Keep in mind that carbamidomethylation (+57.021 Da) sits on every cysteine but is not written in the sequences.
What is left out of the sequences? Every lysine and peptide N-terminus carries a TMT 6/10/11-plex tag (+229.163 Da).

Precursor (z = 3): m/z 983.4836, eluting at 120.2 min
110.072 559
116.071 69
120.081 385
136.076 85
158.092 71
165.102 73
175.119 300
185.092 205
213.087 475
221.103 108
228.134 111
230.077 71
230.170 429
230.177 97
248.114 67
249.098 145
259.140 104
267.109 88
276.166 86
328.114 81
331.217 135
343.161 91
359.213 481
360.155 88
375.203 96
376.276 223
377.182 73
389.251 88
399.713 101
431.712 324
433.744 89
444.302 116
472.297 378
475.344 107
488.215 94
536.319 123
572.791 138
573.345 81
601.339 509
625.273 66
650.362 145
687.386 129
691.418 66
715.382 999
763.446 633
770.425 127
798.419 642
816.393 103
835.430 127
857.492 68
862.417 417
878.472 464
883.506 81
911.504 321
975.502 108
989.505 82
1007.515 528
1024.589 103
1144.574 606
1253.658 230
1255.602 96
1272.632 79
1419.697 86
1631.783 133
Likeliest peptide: EIENM[Oxidation]ILNDPDFQHEDLNFLTR (99%)
Mods: oxidation on M5 | Matched intensity: 86% | Backbone bonds with an ion: 18 of 21 | Source protein: Peroxisomal acyl-coenzyme A oxidase 1 (ACOX1, Q15067) | Protein's organism: Homo sapiens | Stretches of unproven order: L7-D9, P10-D11
Matched peaks: 715.382: b4+, 798.419: b5-CH4SO+, 763.446: y6+, 1144.574: y9+, 110.072: Imm-H, 1007.515: y8+, 601.339: b3+, 359.213: b1+, 213.087: internal-DP, 878.472: y7+, 230.170: whole tag, 862.417: b5+, 120.081: Imm-F, 472.297: b2+, 911.504: b6-CH4SO+, 175.119: y1+, 1253.658: b9-CH4SO+, 185.092: internal-DP-CO, 249.098: internal-HE-H2O, 650.362: y5+, 572.791: y9++, 331.217: a1+, 1631.783: y13+, 687.386: a4+, 536.319: y4+, 444.302: a2+, 228.134: internal-LN, 975.502: b6+, 259.140: y2-NH3+, 816.393: y13++, 1024.589: b7-CH4SO+, 375.203: internal-LNF, 1255.602: y10-NH3+, 488.215: internal-PDFQ, 343.161: internal-LND, 389.251: y3+, 267.109: internal-HE, 360.155: internal-PDF, 1419.697: y11+, 276.166: y2+, 989.505: y8-H2O+, 328.114: internal-DPD, 573.345: a3+, 1272.632: y10+, 158.092: y1-NH3+, 230.077: internal-ND, 625.273: internal-PDFQH

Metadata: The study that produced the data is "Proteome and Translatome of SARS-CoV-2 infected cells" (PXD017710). The sample comes from Homo sapiens. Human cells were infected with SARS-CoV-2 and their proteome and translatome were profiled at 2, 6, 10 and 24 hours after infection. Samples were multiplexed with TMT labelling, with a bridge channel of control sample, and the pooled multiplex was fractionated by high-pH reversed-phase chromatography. Proteolysis was carried out with trypsin. The instrument was Q Exactive HF, and the fragmentation method was HCD.